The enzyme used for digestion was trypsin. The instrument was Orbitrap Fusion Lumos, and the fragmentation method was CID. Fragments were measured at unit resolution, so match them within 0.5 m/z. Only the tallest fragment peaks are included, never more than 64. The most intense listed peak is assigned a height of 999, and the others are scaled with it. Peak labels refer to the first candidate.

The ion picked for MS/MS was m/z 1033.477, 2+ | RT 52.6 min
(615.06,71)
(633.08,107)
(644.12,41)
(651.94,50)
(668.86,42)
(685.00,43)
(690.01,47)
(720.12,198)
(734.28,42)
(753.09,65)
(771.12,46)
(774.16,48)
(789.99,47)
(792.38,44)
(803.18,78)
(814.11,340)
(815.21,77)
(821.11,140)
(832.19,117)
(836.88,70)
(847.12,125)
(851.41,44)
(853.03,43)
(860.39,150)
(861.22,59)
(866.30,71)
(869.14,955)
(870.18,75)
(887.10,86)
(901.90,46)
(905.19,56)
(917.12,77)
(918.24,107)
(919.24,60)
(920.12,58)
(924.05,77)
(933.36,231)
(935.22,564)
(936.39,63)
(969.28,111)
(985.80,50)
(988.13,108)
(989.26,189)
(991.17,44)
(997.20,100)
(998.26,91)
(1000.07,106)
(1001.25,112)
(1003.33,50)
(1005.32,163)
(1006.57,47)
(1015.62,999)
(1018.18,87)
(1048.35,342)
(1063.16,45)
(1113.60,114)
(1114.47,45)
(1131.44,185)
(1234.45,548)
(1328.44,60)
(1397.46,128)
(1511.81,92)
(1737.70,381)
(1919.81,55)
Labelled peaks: [(633.08, "y6"), (720.12, "y7"), (821.11, "y8"), (935.22, "y9"), (1048.35, "y10"), (1234.45, "y11"), (1397.46, "y12"), (1511.81, "y13"), (1737.70, "y15"), (869.14, "y15²⁺"), (933.36, "y16²⁺"), (969.28, "y17²⁺"), (832.19, "b7"), (1018.18, "b8"), (1131.44, "b9"), (615.06, "y6-H2O"), (803.18, "y8-H2O"), (917.12, "y9-H2O"), (918.24, "y9-NH3"), (860.39, "y15-H2O²⁺"), (651.94, "b6-NH3"), (814.11, "b7-H2O"), (1000.07, "b8-H2O"), (1001.25, "b8-NH3"), (1328.44, "b11-H2O"), (919.24, "y9-NH3+i"), (936.39, "y9+i")]
First choice: EAQPENYWINTSSNDAVK
ID confidence: secure, 99%
Formula: C89H132N24O33 | Calculated monoisotopic mass: 2064.9389 Da | Explained intensity: 61% | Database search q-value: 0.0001 | Neutral mass: 2064.939 Da